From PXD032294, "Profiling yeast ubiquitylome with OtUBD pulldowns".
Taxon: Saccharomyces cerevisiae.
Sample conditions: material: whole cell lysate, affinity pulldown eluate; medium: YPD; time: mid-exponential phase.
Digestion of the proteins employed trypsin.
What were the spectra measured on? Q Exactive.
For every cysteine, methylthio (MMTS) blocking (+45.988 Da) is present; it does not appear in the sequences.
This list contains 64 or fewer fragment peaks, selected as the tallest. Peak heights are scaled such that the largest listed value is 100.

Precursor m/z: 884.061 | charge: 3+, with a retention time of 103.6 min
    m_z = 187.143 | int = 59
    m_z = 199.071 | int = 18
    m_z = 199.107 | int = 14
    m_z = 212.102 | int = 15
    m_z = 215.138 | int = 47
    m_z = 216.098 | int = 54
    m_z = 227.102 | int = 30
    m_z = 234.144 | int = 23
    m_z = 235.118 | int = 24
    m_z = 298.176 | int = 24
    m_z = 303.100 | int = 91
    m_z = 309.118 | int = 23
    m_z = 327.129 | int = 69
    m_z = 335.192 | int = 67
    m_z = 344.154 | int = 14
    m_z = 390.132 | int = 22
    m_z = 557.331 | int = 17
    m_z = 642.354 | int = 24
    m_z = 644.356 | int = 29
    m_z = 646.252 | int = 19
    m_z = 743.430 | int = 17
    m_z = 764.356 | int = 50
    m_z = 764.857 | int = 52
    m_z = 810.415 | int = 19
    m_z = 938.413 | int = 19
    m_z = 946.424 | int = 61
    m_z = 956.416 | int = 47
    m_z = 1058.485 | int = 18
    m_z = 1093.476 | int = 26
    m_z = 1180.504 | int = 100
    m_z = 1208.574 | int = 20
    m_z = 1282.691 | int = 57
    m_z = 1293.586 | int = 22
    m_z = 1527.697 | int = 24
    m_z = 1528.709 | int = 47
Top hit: [Acetyl]-MESQQLSNYPHISHGSACASVTSK
Probability correct: 90%
Could also be: none in contention
Mods: acetylation on the N-terminus
Intensity explained: 58%
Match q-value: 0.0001
Annotation:
ion	m/z
y12+	1180.504
b2+	303.100
y3+	335.192
y18++	946.424
int(SQ)	216.098
y15++ 13C	764.857
y15++	764.356
y10+	956.416
y11+	1093.476
int(PH)	235.118
y15+	1527.697
y2+	234.144
y13+	1293.586
b3+	390.132
y10-H2O+	938.413
b5+	646.252
y20-NH3++	1058.485
int(SQQ)	344.154